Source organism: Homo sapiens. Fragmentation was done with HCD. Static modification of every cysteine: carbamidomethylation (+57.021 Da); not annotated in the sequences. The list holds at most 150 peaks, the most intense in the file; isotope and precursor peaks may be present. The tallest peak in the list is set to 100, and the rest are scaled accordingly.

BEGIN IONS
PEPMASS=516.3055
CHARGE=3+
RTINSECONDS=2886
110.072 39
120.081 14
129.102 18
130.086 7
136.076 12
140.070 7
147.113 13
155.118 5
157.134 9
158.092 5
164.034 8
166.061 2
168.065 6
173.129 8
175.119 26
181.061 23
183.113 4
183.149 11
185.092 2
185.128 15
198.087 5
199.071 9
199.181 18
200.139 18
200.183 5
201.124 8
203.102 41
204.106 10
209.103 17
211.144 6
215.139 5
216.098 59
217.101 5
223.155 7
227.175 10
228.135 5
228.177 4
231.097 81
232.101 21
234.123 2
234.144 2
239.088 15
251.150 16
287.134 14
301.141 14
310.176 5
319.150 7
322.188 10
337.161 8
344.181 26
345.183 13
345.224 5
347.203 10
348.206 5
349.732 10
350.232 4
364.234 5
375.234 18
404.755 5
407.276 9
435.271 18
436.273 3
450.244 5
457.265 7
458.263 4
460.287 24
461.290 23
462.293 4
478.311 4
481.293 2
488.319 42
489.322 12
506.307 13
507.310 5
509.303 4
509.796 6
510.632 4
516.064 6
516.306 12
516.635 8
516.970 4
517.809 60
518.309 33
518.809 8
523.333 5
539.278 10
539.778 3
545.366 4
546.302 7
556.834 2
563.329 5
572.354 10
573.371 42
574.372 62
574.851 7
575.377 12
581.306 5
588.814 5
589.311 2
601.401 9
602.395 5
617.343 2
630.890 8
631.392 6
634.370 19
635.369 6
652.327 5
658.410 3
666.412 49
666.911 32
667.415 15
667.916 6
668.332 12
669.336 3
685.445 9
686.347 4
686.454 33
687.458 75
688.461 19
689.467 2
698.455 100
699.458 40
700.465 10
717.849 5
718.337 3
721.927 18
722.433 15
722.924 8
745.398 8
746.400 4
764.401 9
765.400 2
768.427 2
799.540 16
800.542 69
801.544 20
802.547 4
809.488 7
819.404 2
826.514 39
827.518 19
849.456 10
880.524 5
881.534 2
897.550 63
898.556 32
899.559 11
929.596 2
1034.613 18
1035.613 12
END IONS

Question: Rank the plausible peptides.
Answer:
  SQALLHAQPIISIR, very high

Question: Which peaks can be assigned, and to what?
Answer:
175.119 → y1
375.234 → y3
488.319 → y4
601.401 → y5
698.455 → y6
349.732 → y6++
826.514 → y7
897.550 → y8
1034.613 → y9
630.890 → y11++
666.412 → y12++
216.098 → b2
287.134 → b3
849.456 → b8
158.092 → y1-NH3
809.488 → y7-NH3
404.755 → y7-H2O++
880.524 → y8-NH3
721.927 → y13-NH3++
198.087 → b2-H2O
199.071 → b2-NH3
510.632 → p-NH3+++
516.306 → p+++
322.188 → int. LHA
337.161 → int. HAQ
364.234 → int. LLH
435.271 → int. ALLH
450.244 → int. LHAQ
110.072 → H immonium
217.101 → b2 isotope
350.232 → y6++ isotope
436.273 → int. ALLH isotope
489.322 → y4 isotope
631.392 → y11++ isotope
666.911 → y12++ isotope
667.415 → y12++ 2nd isotope
667.916 → y12++ 3rd isotope
699.458 → y6 isotope
700.465 → y6 2nd isotope
722.433 → y13-NH3++ isotope
827.518 → y7 isotope
881.534 → y8-NH3 isotope
898.556 → y8 isotope
899.559 → y8 2nd isotope
1035.613 → y9 isotope